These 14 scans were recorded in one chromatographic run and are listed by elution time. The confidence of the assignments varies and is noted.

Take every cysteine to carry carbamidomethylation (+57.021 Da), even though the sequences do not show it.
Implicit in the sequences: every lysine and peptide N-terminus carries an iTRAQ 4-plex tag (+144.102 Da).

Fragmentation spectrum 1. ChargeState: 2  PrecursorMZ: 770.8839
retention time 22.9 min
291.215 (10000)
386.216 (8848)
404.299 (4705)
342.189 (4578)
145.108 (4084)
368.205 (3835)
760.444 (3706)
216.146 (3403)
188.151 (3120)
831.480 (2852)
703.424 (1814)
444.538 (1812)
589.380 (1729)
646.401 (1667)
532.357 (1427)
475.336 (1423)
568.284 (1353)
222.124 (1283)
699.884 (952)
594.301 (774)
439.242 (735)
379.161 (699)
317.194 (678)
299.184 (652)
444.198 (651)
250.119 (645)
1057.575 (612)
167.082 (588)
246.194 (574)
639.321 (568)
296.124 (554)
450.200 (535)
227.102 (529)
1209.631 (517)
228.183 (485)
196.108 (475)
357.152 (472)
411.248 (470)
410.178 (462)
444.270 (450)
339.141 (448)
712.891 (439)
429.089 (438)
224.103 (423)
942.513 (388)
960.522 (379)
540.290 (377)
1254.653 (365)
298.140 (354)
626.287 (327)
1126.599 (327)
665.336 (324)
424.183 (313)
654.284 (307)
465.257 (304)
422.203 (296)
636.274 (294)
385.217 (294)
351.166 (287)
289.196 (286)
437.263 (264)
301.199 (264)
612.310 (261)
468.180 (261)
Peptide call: ATS[+79.9663]PEAGGGGGALK - almost certain, 99%
Molecular formula: C56[13C]6H106N17[15N]2O24P | Backbone bonds with an ion: 13 of 13 | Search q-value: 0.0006
Peak labels: 145.108 -> intact tag; 188.151 -> a1; 216.146 -> b1; 227.102 -> PE internal; 289.196 -> a2; 291.215 -> y1; 298.140 -> PEA internal; 299.184 -> b2-18; 317.194 -> b2; 386.216 -> b3-98; 404.299 -> y2; 475.336 -> y3; 532.357 -> y4; 589.380 -> y5; 612.310 -> b5-98; 646.401 -> y6; 703.424 -> y7; 760.444 -> y8; 831.480 -> y9; 942.513 -> y10-18; 960.522 -> y10; 1057.575 -> y11; 1126.599 -> y12-98

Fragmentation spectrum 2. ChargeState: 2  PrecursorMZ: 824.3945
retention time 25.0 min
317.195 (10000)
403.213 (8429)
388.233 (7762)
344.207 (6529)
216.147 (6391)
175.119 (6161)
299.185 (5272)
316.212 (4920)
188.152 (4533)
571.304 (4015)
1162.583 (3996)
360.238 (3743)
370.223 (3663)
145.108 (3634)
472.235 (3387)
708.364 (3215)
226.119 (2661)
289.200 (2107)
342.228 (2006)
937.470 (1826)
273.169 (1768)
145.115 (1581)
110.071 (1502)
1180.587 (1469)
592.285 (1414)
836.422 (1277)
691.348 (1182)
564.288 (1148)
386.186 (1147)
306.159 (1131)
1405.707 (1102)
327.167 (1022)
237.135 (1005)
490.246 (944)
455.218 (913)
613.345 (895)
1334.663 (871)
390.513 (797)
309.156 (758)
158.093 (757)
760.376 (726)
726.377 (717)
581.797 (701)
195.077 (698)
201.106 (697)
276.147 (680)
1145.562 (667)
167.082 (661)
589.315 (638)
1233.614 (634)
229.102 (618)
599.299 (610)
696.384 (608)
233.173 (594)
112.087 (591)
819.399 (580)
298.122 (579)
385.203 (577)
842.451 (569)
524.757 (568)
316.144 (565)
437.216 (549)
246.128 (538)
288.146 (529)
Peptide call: ATAPQTQHVS[+79.9663]PMR - almost certain, 99%
Molecular formula: C63[13C]3H111N21[15N]O23PS | Backbone bonds with an ion: 8 of 12
Peak labels: 110.071 -> immonium H; 112.087 -> immonium R-17; 158.093 -> y1-17; 175.119 -> y1; 188.152 -> a1; 201.106 -> PM-28 internal; 216.147 -> b1; 226.119 -> PQ internal; 229.102 -> PM internal; 237.135 -> HV internal; 289.200 -> a2; 299.185 -> b2-18; 306.159 -> y2; 309.156 -> PQT-18 internal; 317.195 -> b2; 327.167 -> PQT internal; 360.238 -> a3; 370.223 -> b3-18; 385.203 -> y3-18; 386.186 -> y3-17; 388.233 -> b3; 403.213 -> y3; 472.235 -> y4-98; 571.304 -> y5-98; 581.797 -> y10-98^2; 592.285 -> PQTQH internal; 613.345 -> b5; 696.384 -> b6-18; 708.364 -> y6-98; 836.422 -> y7-98; 842.451 -> b7; 937.470 -> y8-98; 1162.583 -> y10-98; 1233.614 -> y11-98; 1334.663 -> y12-98

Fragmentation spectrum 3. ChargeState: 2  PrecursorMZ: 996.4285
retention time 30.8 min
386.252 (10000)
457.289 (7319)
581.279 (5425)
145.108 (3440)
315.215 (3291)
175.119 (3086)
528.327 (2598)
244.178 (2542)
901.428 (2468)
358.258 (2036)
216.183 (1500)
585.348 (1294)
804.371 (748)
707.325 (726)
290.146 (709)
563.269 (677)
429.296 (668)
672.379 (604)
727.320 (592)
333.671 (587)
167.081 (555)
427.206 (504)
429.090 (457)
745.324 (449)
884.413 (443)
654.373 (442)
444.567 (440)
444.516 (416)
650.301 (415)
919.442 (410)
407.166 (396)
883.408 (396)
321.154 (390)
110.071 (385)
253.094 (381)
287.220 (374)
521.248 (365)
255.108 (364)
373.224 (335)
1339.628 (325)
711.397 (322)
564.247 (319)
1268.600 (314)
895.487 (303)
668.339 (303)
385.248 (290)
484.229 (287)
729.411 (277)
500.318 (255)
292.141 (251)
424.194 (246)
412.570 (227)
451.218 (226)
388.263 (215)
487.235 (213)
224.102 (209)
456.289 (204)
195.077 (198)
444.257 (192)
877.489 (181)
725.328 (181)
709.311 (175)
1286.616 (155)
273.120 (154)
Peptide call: VAAAAGSGPS[+79.9663]PPGS[+79.9663]PGHDR - almost certain, 99%
Molecular formula: C74[13C]3H124N25[15N]O32P2 | Backbone bonds with an ion: 12 of 18 | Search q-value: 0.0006
Peak labels: 110.071 -> immonium H; 145.108 -> intact tag; 175.119 -> y1; 216.183 -> a1; 244.178 -> b1; 253.094 -> HD internal; 273.120 -> y2-17; 287.220 -> a2; 290.146 -> y2; 292.141 -> PGH internal; 315.215 -> b2; 358.258 -> a3; 386.252 -> b3; 407.166 -> PGHD internal; 427.206 -> y3; 429.296 -> a4; 451.218 -> y9-98^2; 457.289 -> b4; 484.229 -> y4; 528.327 -> b5; 563.269 -> y5-18; 581.279 -> y5; 585.348 -> b6; 650.301 -> y6-98; 654.373 -> b7-18; 672.379 -> b7; 707.325 -> y7-98; 711.397 -> b8-18; 804.371 -> y8-98; 901.428 -> y9-98

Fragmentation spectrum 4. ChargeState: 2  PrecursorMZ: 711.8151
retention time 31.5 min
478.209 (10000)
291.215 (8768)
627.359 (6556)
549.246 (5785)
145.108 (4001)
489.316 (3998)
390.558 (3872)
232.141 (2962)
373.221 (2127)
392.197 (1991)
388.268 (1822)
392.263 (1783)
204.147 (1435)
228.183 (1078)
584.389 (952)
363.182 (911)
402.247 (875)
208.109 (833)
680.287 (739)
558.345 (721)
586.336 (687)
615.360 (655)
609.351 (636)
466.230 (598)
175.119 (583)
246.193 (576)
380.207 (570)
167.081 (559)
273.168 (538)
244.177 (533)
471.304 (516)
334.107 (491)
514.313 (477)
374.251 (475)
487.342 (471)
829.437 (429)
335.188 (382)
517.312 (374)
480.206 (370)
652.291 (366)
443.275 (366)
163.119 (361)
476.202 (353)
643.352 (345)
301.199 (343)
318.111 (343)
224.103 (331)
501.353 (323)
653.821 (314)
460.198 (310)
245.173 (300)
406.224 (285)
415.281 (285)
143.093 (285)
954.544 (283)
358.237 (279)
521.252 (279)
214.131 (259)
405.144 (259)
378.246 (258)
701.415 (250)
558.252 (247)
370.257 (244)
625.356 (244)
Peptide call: SMDAMSS[+79.9663]PTK - highly likely, 90%; or SMDAMS[+79.9663]SPTK - less likely, 5%
Molecular formula: C49[13C]6H96N13[15N]2O22PS2 | Backbone bonds with an ion: 8 of 9
Peak labels, assuming the first: 145.108 -> intact tag; 204.147 -> a1; 232.141 -> b1; 291.215 -> y1; 318.111 -> MDA internal; 335.188 -> a2; 363.182 -> b2; 374.251 -> y2-18; 392.263 -> y2; 405.144 -> DAMS internal; 460.198 -> b3-18; 471.304 -> y3-18; 478.209 -> b3; 489.316 -> y3; 521.252 -> a4; 549.246 -> b4; 652.291 -> a5; 680.287 -> b5

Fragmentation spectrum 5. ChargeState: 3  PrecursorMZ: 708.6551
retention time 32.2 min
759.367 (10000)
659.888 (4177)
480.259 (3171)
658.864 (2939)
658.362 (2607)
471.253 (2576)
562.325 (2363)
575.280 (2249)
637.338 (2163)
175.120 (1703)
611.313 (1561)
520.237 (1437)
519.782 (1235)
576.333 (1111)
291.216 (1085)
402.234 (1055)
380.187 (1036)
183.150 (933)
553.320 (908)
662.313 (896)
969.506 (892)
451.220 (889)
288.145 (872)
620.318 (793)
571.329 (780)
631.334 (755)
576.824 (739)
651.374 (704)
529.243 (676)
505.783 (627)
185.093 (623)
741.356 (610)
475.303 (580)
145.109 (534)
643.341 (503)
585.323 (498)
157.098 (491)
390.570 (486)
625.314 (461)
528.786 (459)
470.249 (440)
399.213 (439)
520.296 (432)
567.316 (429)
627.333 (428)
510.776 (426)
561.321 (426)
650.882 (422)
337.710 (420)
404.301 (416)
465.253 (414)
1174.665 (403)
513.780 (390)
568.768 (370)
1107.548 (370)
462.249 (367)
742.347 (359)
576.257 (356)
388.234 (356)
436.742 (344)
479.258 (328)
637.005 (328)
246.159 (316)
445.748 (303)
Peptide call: TS[+79.9663]SKESS[+79.9663]PIPSPTSDR - about even, 60%; or TSS[+79.9663]KESS[+79.9663]PIPSPTSDR - less likely, 30%
Peak labels, assuming the first: 145.109 -> intact tag; 175.120 -> y1; 246.159 -> b1; 288.145 -> y5^2; 337.710 -> b4-98^2; 380.187 -> y7^2; 402.234 -> b5-98^2; 445.748 -> b6-98^2; 451.220 -> b5^2; 529.243 -> b7-98^2; 575.280 -> y5; 662.313 -> y6; 741.356 -> y7-18; 742.347 -> y7-17; 759.367 -> y7; 969.506 -> y9

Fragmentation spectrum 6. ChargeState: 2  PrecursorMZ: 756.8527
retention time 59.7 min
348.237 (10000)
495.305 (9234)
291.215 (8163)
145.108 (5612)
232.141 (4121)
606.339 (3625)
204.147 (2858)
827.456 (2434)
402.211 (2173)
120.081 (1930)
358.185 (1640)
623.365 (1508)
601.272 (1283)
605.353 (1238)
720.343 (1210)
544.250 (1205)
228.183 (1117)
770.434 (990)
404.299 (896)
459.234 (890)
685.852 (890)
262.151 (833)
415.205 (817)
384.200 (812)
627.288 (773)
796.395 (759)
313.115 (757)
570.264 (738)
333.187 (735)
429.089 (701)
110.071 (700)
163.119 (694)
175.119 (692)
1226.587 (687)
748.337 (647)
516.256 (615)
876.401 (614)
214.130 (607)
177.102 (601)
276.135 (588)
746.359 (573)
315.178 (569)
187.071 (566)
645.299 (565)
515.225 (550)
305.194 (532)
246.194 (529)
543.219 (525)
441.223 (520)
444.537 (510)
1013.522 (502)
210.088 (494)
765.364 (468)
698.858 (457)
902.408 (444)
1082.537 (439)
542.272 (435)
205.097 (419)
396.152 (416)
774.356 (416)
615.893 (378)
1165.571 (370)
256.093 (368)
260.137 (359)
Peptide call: STS[+79.9663]GEGFQFGK - highly likely, 95%
Molecular formula: C58[13C]6H98N15[15N]2O23P | Backbone bonds with an ion: 9 of 10 | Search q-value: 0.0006
Peak labels: 120.081 -> immonium F; 145.108 -> intact tag; 177.102 -> GF-28 internal; 187.071 -> GE internal; 204.147 -> a1; 205.097 -> GF internal; 232.141 -> b1; 276.135 -> FQ internal; 291.215 -> y1; 305.194 -> a2; 315.178 -> b2-18; 333.187 -> b2; 348.237 -> y2; 402.211 -> b3-98; 459.234 -> b4-98; 495.305 -> y3; 605.353 -> y4-18; 606.339 -> y4-17; 623.365 -> y4; 645.299 -> b6-98; 748.337 -> parent-17^2; 770.434 -> y5; 827.456 -> y6; 1013.522 -> y8; 1082.537 -> y9-98

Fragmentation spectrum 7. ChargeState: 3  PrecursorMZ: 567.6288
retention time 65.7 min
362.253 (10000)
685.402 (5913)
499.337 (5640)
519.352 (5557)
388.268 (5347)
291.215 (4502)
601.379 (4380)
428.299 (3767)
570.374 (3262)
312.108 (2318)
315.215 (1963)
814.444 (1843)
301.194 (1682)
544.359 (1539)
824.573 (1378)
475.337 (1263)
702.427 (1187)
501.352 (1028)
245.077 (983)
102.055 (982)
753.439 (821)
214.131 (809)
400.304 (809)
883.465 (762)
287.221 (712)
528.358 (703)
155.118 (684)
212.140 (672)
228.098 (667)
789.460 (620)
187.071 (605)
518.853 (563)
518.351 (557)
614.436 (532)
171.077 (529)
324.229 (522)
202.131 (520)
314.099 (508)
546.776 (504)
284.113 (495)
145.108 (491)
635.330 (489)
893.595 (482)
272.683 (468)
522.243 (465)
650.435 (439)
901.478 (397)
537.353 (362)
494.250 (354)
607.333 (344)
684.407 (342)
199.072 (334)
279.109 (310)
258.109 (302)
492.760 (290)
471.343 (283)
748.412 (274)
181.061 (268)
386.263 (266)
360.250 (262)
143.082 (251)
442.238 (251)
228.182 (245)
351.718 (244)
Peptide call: GILAADESTGS[+79.9663]IAK - almost certain, 99%
Molecular formula: C64[13C]6H122N17[15N]2O27P | Backbone bonds with an ion: 11 of 13 | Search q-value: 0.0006
Peak labels: 102.055 -> immonium E; 143.082 -> AA internal; 145.108 -> intact tag; 187.071 -> AD internal; 202.131 -> b1; 245.077 -> DE internal; 258.109 -> AAD internal; 272.683 -> y4-98^2; 287.221 -> a2; 291.215 -> y1; 301.194 -> y5-98^2; 315.215 -> b2; 351.718 -> y6-98^2; 362.253 -> y2; 400.304 -> a3; 428.299 -> b3; 471.343 -> a4; 475.337 -> y3; 499.337 -> b4; 544.359 -> y4-98; 570.374 -> b5; 601.379 -> y5-98; 685.402 -> b6; 702.427 -> y6-98; 789.460 -> y7-98; 814.444 -> b7; 883.465 -> b8-18; 901.478 -> b8

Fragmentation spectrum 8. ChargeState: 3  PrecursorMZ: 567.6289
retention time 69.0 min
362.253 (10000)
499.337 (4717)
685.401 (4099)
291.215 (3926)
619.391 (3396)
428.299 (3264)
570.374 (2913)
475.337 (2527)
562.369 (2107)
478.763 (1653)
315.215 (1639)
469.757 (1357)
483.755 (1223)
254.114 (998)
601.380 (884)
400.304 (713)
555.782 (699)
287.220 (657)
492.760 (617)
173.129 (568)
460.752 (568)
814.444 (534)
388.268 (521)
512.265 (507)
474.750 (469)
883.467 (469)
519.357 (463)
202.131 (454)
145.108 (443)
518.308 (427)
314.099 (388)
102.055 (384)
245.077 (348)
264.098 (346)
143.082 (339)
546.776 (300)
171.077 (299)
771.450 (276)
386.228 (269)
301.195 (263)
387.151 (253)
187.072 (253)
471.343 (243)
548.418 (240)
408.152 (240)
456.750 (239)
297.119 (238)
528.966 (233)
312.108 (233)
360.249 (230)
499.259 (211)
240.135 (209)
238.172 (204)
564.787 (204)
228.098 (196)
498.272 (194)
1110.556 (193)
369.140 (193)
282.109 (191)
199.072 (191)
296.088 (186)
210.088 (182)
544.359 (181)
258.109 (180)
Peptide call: GILAADES[+79.9663]TGSIAK - highly likely, 90%; or GILAADEST[+79.9663]GSIAK - less likely, 10%
Molecular formula: C64[13C]6H122N17[15N]2O27P | Backbone bonds with an ion: 12 of 13 | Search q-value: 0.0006
Peak labels, assuming the first: 102.055 -> immonium E; 143.082 -> AA internal; 145.108 -> intact tag; 187.072 -> AD internal; 202.131 -> b1; 238.172 -> y3^2; 245.077 -> DE internal; 258.109 -> AAD internal; 287.220 -> a2; 291.215 -> y1; 301.195 -> y5-18^2; 315.215 -> b2; 362.253 -> y2; 387.151 -> AADE internal; 400.304 -> a3; 428.299 -> b3; 471.343 -> a4; 475.337 -> y3; 499.337 -> b4; 544.359 -> y4-18; 562.369 -> y4; 570.374 -> b5; 601.380 -> y5-18; 619.391 -> y5; 685.401 -> b6; 814.444 -> b7; 883.467 -> b8-98

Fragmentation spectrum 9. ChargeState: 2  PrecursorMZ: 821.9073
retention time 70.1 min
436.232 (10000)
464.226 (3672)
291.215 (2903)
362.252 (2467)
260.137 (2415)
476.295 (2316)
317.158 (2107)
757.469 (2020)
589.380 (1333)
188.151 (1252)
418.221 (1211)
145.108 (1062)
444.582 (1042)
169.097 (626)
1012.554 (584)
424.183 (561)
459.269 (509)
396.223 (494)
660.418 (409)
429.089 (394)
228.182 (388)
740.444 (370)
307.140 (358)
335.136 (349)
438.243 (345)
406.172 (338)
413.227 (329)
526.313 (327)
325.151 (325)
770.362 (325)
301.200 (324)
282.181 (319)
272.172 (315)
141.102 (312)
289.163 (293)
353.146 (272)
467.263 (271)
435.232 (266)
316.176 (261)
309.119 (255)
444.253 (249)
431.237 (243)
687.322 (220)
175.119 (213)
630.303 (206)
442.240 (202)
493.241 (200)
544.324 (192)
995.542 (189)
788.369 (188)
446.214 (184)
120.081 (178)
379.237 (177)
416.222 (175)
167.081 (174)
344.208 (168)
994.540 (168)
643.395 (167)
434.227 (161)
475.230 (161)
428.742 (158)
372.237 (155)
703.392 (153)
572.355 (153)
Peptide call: DGFPS[+79.9663]GTPALNAK - about even, 50%; or DGFPSGT[+79.9663]PALNAK - about even, 50%
Peak labels, assuming the first: 120.081 -> immonium F; 141.102 -> PA-28 internal; 145.108 -> intact tag; 169.097 -> PA internal; 260.137 -> b1; 282.181 -> PAL internal; 289.163 -> a2; 291.215 -> y1; 317.158 -> b2; 362.252 -> y2; 379.237 -> y6^2; 396.223 -> PALN internal; 436.232 -> a3; 446.214 -> b3-18; 459.269 -> y3-17; 464.226 -> b3; 467.263 -> PALNA internal; 476.295 -> y3; 572.355 -> y4-17; 589.380 -> y4; 630.303 -> b5-98; 643.395 -> y5-17; 660.418 -> y5; 687.322 -> b6-98; 740.444 -> y6-17; 757.469 -> y6; 788.369 -> b7-98

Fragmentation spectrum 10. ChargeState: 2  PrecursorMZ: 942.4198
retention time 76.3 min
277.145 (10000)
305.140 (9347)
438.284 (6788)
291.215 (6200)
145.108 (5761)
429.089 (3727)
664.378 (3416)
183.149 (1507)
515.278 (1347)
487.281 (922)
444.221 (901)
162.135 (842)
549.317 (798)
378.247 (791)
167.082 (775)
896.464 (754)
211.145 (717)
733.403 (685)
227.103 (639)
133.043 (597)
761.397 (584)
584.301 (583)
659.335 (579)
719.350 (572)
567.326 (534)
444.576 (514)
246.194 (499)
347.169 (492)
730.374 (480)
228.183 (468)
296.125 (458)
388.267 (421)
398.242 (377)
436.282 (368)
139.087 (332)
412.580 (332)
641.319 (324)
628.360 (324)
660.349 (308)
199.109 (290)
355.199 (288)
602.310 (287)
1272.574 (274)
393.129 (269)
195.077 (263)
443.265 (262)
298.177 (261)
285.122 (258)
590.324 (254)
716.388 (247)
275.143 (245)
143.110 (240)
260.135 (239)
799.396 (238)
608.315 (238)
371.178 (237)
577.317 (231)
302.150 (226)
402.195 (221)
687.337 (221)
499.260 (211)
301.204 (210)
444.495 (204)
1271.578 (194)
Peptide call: CPLSGACYS[+79.9663]PEFK - almost certain, 99%
Molecular formula: C74[13C]6H123N18[15N]2O26PS2 | Backbone bonds with an ion: 10 of 12
Peak labels: 133.043 -> immonium C(cam); 145.108 -> intact tag; 183.149 -> PL-28 internal; 199.109 -> PE-28 internal; 211.145 -> PL internal; 227.103 -> PE internal; 277.145 -> a1; 291.215 -> y1; 298.177 -> PLS internal; 305.140 -> b1; 355.199 -> PLSG internal; 402.195 -> b2; 438.284 -> y2; 487.281 -> a3; 515.278 -> b3; 549.317 -> y3-18; 567.326 -> y3; 584.301 -> b4-18; 602.310 -> b4; 641.319 -> b5-18; 659.335 -> b5; 664.378 -> y4; 730.374 -> b6; 733.403 -> y5-98; 896.464 -> y6-98; 1271.578 -> y10-98; 1272.574 -> y10-98 13C

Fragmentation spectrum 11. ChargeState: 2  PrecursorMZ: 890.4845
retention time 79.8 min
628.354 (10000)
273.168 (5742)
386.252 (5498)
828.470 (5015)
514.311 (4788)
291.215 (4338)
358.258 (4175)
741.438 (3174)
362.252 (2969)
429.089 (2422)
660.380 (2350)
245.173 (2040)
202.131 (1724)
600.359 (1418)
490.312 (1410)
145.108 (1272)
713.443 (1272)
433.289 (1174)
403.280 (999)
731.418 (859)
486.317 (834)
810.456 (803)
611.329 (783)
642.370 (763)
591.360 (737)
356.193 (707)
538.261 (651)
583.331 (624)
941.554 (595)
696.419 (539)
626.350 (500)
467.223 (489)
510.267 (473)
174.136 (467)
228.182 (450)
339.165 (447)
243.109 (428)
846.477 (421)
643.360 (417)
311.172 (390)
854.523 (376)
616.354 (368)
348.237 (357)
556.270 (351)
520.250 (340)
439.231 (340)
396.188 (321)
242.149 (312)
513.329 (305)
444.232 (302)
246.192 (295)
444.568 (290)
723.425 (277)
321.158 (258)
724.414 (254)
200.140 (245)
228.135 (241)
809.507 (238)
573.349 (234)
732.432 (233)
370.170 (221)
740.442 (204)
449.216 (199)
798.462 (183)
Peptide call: GALQNIIPAS[+79.9663]TGAAK - highly likely, 95%
Molecular formula: C69[13C]6H131N20[15N]2O25P | Backbone bonds with an ion: 12 of 14 | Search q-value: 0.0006
Peak labels: 145.108 -> intact tag; 174.136 -> a1; 200.140 -> NI-28 internal; 202.131 -> b1; 228.135 -> NI internal; 242.149 -> LQ internal; 243.109 -> QN internal; 245.173 -> a2; 273.168 -> b2; 291.215 -> y1; 356.193 -> LQN internal; 358.258 -> a3; 362.252 -> y2; 386.252 -> b3; 433.289 -> y3; 486.317 -> a4; 490.312 -> y4; 514.311 -> b4; 573.349 -> y5-18; 591.360 -> y5; 600.359 -> a5; 611.329 -> b5-17; 628.354 -> b5; 660.380 -> y6-98; 713.443 -> a6; 723.425 -> b6-18; 724.414 -> b6-17; 731.418 -> y7-98; 741.438 -> b6; 828.470 -> y8-98; 854.523 -> b7; 941.554 -> y9-98

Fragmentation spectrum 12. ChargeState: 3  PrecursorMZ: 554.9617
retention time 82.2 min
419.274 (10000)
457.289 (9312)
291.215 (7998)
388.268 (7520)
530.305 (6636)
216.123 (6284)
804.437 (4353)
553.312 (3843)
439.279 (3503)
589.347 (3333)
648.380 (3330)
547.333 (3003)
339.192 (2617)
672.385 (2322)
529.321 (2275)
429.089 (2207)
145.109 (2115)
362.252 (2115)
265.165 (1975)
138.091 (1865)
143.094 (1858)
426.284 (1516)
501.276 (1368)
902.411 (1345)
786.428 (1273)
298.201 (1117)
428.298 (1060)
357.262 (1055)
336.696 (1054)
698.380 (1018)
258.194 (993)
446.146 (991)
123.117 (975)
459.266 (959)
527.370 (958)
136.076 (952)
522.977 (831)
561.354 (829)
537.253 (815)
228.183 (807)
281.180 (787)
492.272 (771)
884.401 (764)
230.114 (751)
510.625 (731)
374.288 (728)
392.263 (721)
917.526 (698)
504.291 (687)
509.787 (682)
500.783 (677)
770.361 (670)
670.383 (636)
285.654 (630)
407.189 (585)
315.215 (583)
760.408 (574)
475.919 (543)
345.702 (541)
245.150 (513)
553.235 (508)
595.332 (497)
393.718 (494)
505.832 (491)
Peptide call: LVS[+79.9663]YTNLTQGAK - almost certain, 99%
Molecular formula: C65[13C]6H120N17[15N]2O24P | Backbone bonds with an ion: 8 of 11 | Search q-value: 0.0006
Peak labels: 136.076 -> immonium Y; 145.109 -> intact tag; 258.194 -> b1; 291.215 -> y1; 357.262 -> b2; 362.252 -> y2; 419.274 -> y3; 426.284 -> b3-98; 529.321 -> y4-18; 530.305 -> y4-17; 547.333 -> y4; 589.347 -> b4-98; 648.380 -> y5; 770.361 -> b5-18; 804.437 -> b6-98; 884.401 -> b6-18; 902.411 -> b6; 917.526 -> b7-98

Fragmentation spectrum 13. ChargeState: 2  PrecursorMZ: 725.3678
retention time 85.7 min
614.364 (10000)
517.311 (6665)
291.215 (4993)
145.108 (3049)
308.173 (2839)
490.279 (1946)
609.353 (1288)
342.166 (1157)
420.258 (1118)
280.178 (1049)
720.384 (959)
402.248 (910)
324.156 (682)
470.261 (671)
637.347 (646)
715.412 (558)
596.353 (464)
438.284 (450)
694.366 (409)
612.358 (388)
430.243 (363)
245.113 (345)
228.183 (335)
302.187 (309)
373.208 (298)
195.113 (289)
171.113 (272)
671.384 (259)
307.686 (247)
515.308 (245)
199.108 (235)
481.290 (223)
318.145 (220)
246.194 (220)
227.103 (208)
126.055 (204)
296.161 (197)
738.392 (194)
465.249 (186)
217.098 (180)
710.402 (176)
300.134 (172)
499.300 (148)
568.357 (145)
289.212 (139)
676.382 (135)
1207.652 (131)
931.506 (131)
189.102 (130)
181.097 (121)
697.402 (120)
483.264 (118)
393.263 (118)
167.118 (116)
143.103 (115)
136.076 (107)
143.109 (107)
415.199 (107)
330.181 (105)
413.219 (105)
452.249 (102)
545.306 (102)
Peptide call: YLS[+79.9663]FTPPEK - almost certain, 99%
Molecular formula: C60[13C]6H101N12[15N]2O20P | Backbone bonds with an ion: 6 of 8 | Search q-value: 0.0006
Peak labels: 136.076 -> immonium Y; 145.108 -> intact tag; 167.118 -> PP-28 internal; 171.113 -> TP-28 internal; 181.097 -> TP-18 internal; 195.113 -> PP internal; 199.108 -> TP internal; 227.103 -> PE internal; 280.178 -> a1; 291.215 -> y1; 296.161 -> TPP internal; 307.686 -> y4^2; 308.173 -> b1; 324.156 -> PPE internal; 393.263 -> a2; 402.248 -> y2-18; 420.258 -> y2; 490.279 -> b3-98; 499.300 -> y3-18; 517.311 -> y3; 596.353 -> y4-18; 614.364 -> y4; 637.347 -> b4-98; 676.382 -> parent-98^2; 697.402 -> y5-18; 715.412 -> y5; 738.392 -> b5-98; 931.506 -> y7-98

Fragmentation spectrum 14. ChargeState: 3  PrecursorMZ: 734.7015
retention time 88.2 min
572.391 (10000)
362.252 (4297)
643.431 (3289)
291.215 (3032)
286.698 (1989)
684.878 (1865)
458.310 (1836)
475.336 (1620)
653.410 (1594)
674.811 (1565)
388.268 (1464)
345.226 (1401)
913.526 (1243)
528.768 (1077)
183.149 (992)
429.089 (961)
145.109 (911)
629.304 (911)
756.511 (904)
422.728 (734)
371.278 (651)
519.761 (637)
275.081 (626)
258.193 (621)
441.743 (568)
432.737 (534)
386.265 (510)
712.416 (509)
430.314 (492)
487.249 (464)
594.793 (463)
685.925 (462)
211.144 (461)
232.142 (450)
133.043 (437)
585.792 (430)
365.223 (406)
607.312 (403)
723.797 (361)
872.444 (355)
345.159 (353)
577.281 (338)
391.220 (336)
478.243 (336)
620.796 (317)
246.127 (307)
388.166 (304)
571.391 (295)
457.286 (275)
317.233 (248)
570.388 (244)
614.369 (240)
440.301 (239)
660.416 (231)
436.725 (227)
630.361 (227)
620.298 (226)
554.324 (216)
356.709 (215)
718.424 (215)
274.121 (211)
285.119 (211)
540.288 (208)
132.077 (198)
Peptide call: IISNAS[+79.9663]CTTNCLAPLAK - highly likely, 95%
Molecular formula: C84[13C]6H157N24[15N]2O31PS2 | Backbone bonds with an ion: 9 of 16 | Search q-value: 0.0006
Peak labels: 133.043 -> immonium C(cam); 145.109 -> intact tag; 183.149 -> PL-28 internal; 211.144 -> PL internal; 246.127 -> CL-28 internal; 258.193 -> b1; 274.121 -> CL internal; 275.081 -> NC internal; 286.698 -> y4^2; 291.215 -> y1; 345.159 -> CLA internal; 345.226 -> y2-17; 362.252 -> y2; 371.278 -> b2; 388.166 -> NCL internal; 430.314 -> a3; 440.301 -> b3-18; 458.310 -> b3; 475.336 -> y3; 572.391 -> y4; 643.431 -> y5; 712.416 -> b6-98; 756.511 -> y6; 872.444 -> b7-98

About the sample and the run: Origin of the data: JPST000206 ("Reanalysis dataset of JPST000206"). The sample was taken from Homo sapiens. Quantitative phosphoproteomics comparing a metastatic clone of the colorectal cancer cell line HCT116 with its non-metastatic parent clone. Recorded for this sample: strain: HCT116; material: cells; extract: IMAC phosphopeptide enrichment; itraq mix: metastatic clone (116, 117) and non-metastatic parent clone (114, 115). Proteolytic enzyme: trypsin. Run on LTQ Orbitrap Velos.